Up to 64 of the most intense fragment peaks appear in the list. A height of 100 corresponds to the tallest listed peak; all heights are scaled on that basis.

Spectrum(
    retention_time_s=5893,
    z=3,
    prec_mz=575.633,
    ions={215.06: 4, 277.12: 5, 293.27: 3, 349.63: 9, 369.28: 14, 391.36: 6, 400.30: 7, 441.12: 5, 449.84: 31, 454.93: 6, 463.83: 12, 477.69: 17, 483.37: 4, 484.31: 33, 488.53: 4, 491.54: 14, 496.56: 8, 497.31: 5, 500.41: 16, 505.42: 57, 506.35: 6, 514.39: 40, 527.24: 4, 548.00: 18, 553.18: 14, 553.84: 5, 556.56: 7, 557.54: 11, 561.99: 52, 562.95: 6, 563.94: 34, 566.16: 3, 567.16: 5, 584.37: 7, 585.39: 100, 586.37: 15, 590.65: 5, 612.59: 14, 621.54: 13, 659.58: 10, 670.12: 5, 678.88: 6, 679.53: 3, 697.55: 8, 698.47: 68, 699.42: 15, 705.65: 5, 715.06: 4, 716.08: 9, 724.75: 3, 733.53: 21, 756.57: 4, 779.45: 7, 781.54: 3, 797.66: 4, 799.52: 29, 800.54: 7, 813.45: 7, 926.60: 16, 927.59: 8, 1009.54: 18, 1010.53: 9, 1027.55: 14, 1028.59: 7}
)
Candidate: FEIHGDNLTITDAIR(+10) [0.99]
Modifications: a heavy SILAC label on R15
Molecular formula: C69[13C]6H119N17[15N]4O25
Share of listed intensity explained: 52%
Protein match: Ribosome hibernation promotion factor (hpf, Q99VM3)
Position in protein: 4-18
Protein's organism: Staphylococcus aureus
Residues the ladder does not order: F1-E2, I3-H4, D6-N7, A13-R15
Labelled peaks:
m/z 277.12: b(2)
m/z 369.28: y(3)
m/z 400.30: y(7) 2+
m/z 463.83: b(8) 2+
m/z 484.31: y(4)
m/z 527.24: b(4)
m/z 561.99: b(10)-H2O 2+
m/z 584.37: b(5)
m/z 585.39: y(5)
m/z 586.37: y(5) M+1
m/z 612.59: b(11)-H2O 2+
m/z 621.54: b(11) 2+
m/z 659.58: y(12)-H2O 2+
m/z 678.88: b(12) 2+
m/z 698.47: y(6)
m/z 716.08: y(13)-H2O 2+
m/z 799.52: y(7)
m/z 800.54: y(7) M+1
m/z 813.45: b(7)
m/z 926.60: b(8)
m/z 927.59: b(8) M+1
m/z 1009.54: b(9)-H2O or y(9)-NH3
m/z 1027.55: b(9)
m/z 1028.59: b(9) M+1

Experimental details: The material is from Staphylococcus aureus subsp. aureus str. Newman. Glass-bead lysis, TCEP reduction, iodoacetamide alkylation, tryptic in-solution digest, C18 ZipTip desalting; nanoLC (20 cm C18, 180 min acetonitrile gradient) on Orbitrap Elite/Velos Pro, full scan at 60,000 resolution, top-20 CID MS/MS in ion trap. The peptides result from digestion with trypsin. Fragmentation | CID. Expect fragment mass errors of up to 0.5 m/z.